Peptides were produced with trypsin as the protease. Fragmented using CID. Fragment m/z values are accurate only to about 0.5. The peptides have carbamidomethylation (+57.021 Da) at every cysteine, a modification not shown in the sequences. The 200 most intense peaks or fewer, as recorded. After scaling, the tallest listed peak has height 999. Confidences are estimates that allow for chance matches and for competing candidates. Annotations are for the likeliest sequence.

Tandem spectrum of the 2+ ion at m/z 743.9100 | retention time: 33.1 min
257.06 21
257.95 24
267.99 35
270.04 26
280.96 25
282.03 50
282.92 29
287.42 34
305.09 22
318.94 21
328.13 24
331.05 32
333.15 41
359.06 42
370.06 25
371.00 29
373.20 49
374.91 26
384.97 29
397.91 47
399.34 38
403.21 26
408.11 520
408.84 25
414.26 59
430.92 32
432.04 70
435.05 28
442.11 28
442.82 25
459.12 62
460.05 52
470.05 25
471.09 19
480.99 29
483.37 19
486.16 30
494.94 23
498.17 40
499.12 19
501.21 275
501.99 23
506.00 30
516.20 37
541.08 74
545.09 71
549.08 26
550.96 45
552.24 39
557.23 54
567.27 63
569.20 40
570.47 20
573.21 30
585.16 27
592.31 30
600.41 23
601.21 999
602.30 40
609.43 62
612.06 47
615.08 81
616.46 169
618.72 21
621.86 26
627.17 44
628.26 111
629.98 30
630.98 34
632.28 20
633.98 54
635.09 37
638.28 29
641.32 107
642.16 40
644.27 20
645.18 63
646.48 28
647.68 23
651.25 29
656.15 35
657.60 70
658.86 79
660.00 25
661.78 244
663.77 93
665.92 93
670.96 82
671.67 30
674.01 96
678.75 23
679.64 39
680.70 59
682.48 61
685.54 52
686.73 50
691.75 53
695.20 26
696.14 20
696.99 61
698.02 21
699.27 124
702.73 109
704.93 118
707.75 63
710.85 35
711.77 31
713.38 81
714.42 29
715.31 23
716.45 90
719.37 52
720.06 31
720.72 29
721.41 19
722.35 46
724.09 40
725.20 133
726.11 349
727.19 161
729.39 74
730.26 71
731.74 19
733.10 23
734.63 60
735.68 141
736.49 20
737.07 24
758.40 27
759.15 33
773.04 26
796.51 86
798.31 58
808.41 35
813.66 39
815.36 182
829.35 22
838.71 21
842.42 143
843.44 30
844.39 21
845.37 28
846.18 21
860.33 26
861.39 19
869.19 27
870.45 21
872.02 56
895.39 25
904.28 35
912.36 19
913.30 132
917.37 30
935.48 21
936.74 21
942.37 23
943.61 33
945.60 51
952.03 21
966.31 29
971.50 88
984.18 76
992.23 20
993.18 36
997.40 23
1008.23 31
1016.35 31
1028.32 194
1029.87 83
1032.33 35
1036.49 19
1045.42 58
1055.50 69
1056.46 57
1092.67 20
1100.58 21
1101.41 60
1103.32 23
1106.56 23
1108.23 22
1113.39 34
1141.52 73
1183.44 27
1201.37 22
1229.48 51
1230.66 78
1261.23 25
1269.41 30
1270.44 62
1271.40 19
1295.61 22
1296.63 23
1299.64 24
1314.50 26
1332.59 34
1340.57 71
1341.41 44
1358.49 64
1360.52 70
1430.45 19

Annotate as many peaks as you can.
  616.46 y5
  729.39 y6
  842.42 y7
  971.50 y8
  1100.58 y9
  516.20 b4
  645.18 b5
  942.37 b8
  1055.50 b9
  670.96 y11-H2O++
  370.06 b3-NH3
  498.17 b4-H2O
  627.17 b5-H2O
  628.26 b5-NH3
  735.68 precursor-NH3++
  843.44 y7 iso1
  1056.46 b9 iso1

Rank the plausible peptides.
KEEEELIALKER (99%)

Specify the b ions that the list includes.
b4, b5, b8 and b9.

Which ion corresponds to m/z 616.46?
What appears at m/z 616.46 is y5, namely the last 5 residues (ALKER), charge 1+.

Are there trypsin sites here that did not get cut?
Yes, 2: after K1 and K10.

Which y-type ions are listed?
y5, y6, y7, y8 and y9.